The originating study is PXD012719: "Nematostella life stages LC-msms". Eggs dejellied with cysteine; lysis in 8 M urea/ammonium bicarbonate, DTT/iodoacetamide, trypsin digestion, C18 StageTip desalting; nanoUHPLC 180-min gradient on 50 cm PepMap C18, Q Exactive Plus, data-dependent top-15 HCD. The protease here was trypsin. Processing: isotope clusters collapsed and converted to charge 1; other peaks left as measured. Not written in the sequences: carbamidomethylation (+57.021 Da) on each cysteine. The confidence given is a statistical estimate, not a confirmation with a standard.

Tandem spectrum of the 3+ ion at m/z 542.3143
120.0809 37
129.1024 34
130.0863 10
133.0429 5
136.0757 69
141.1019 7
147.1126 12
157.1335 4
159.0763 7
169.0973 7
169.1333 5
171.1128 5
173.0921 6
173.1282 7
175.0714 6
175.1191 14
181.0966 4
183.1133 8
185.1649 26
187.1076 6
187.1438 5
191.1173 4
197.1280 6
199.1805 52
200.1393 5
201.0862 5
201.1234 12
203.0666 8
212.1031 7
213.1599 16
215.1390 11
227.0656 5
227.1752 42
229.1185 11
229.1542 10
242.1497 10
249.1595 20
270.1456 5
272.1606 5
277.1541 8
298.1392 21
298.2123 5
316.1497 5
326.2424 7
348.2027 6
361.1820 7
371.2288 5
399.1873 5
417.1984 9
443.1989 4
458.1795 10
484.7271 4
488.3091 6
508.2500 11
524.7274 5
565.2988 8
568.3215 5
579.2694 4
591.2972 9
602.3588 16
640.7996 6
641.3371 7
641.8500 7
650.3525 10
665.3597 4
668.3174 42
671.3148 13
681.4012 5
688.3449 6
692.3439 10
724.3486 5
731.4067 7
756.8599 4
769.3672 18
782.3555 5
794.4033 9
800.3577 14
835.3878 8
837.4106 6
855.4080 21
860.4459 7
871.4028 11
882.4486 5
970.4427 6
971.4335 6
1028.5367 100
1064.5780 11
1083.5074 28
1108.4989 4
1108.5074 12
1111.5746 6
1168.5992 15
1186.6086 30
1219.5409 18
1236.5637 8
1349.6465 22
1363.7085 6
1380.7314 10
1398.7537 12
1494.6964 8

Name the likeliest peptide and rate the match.
LLVIGTPAEEGGGGKVK, 99%

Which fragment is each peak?
1028.5367 -> y11; 199.1805 -> a2; 227.1752 -> b2; 129.1024 -> y1-18; 1186.6086 -> y13; 298.1392 -> internal PAE; 602.3588 -> y7; 1168.5992 -> y13-18; 1398.7537 -> y15; 147.1126 -> y1; 229.1542 -> y2-17; 650.3525 -> y14^2; 130.0863 -> y1-17; 1380.7314 -> y15-18; 565.2988 -> y12^2; 860.4459 -> y9; 326.2424 -> b3; 641.3371 -> y14-18^2; 731.4067 -> y8; 1111.5746 -> y12-18; 371.2288 -> internal VIGT; 399.1873 -> internal TPAE; 270.1456 -> internal TPA; 272.1606 -> internal IGT

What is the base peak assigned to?
The signal at m/z 1028.5367 corresponds to y11, namely the last 11 residues (PAEEGGGGKVK), charge 1+.

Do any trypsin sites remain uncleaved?
The count is 1, after K15.

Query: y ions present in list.
y1, y7, y8, y9, y11, y12, y13, y14 and y15.